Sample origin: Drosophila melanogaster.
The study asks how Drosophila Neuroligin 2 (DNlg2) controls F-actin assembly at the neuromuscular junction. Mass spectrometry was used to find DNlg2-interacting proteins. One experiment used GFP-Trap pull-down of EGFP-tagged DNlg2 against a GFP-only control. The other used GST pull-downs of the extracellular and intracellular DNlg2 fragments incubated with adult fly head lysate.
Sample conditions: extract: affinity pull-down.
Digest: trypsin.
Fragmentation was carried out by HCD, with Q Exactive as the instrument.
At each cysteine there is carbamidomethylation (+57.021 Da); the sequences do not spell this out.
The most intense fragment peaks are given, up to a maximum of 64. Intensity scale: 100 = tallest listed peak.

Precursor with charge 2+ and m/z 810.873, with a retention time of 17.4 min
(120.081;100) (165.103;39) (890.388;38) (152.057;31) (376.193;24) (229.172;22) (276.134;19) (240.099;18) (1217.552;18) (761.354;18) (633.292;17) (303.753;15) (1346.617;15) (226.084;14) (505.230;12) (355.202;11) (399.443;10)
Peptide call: FQQNNVEQQENSR
Reliability: confident, 99%
Molecular formula: C65H101N23O26
Bond coverage: 7 of 12
Taxon: Drosophila melanogaster
Measured neutral mass: 1619.731 Da
Assignments:
mz,ion
120.081,immonium F
890.388,y7
376.193,y3
276.134,b2
1217.552,y10
761.354,y6
633.292,y5
505.230,y4